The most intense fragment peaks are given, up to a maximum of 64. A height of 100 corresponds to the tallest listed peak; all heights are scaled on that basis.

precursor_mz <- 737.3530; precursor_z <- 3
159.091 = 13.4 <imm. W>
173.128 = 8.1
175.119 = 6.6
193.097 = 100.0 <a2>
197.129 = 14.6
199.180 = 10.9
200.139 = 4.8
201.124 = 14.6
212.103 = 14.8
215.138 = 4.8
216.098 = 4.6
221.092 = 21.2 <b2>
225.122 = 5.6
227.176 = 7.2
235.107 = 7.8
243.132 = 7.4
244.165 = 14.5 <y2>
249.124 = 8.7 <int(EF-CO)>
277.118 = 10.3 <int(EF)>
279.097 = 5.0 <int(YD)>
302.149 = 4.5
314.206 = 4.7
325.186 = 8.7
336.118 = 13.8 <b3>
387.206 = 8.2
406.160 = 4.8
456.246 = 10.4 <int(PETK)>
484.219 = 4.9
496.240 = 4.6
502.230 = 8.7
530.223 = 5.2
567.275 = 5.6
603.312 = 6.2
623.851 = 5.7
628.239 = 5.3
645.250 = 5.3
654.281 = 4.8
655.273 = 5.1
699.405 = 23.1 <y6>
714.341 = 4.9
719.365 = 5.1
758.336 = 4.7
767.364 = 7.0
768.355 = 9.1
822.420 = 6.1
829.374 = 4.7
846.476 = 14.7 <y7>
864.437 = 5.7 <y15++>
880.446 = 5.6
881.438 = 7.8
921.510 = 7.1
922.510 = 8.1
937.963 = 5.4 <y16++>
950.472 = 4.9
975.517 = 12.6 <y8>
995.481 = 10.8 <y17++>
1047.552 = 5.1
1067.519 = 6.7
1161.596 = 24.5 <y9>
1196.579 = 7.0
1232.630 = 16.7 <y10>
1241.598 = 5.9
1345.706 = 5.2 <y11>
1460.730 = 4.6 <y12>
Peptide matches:
1) GYDFD(-h2o)GLDLAWEFPETKPK 65%
2) GYDFDGLD(-h2o)LAWEFPETKPK 20%
Source protein: GH18 domain-containing protein (PSYICH_LOCUS14919, A0A9P0D8C6)
Protein positions: 142-160
Taxon: Psylliodes chrysocephalus
Neutral mass: 2209.037 Da

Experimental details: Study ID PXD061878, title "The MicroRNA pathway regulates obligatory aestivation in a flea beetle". This sample is of Psylliodes chrysocephalus origin. Experimental condition: material: whole body, adult females (pool of 4). The proteins had been digested by trypsin. Acquisition details: instrument Q Exactive, fragmentation HCD.